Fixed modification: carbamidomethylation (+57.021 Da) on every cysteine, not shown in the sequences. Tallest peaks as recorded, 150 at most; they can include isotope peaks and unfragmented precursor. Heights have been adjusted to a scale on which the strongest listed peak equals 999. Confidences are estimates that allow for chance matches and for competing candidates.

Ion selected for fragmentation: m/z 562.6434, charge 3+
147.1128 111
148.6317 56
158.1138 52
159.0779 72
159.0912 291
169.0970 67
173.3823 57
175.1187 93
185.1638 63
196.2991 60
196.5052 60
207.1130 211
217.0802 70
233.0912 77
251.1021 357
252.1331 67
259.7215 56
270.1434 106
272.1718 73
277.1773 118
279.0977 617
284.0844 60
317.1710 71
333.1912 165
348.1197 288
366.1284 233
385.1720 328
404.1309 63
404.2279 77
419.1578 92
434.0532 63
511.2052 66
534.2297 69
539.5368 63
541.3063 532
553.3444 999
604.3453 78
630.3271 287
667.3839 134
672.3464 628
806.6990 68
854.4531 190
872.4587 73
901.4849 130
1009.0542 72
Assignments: y1 175.12, y2 272.17, y5(2+) 277.18, b5 541.31, y5 553.34, y6 667.38, b6 672.35, b8-H2O 854.45, b8 872.46, y8 901.48
Suggested sequence: RAVVN(deam)MISFNPIAPR - 90%
Monoisotopic mass: 1684.9083 Da | Precursor mass error: +0.0 ppm

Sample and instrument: Species sampled: Caenorhabditis elegans. Conditions of this sample: material: whole worm lysate, RNA bait pulldown; time: gravid adult; medium: NGM plates with E. coli HB101. Proteins were proteolysed with trypsin. Mass spectrometer: Q Exactive. Processing: isotope clusters collapsed and converted to charge 1; other peaks left as measured.